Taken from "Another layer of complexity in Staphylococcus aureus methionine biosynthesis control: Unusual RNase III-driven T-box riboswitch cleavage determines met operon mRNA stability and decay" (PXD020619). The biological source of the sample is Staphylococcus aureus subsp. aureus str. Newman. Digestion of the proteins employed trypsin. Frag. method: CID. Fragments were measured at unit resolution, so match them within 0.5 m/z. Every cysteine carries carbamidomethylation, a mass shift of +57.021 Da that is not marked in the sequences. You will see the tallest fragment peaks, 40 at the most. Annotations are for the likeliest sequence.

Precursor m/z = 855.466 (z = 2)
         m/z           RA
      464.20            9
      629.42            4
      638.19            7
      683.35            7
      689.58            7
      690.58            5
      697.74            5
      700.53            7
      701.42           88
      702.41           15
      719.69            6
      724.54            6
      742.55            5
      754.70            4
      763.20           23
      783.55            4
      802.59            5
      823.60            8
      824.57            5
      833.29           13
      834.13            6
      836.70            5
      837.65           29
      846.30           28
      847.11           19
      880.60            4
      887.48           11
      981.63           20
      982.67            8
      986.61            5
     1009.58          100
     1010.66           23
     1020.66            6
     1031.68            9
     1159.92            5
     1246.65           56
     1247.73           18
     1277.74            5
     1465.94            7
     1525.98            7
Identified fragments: {"701.42": "y6", "887.48": "y8", "986.61": "y9", "1246.65": "y11", "742.55": "y13 2+", "464.20": "b4", "724.54": "b6", "823.60": "b7", "880.60": "b8", "1009.58": "b9", "1277.74": "b12", "1525.98": "b14", "683.35": "y6-H2O", "1465.94": "y13-H2O", "981.63": "a9", "846.30": "p-H2O 2+", "702.41": "y6 isotope", "824.57": "b7 isotope", "1010.66": "b9 isotope", "1247.73": "y11 isotope"}
First choice: IIAR(+10)PYVGEPGNFTR(+10), probability 99%
Mods: a heavy SILAC label on R4 and a heavy SILAC label on R15
Formula: C65[13C]12H120N14[15N]8O21
Monoisotopic mass: 1708.9164 Da
Share of listed intensity explained: 71%
Bond coverage: 8 of 14
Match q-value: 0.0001
From protein: Phosphopentomutase (deoB, A6QDC3)
Residues: 194-208
Taxon: Staphylococcus aureus
Measured neutral mass: 1708.917 Da
Residues the ladder does not order: A3-R4, P5-Y6, P10-N12, F13-T14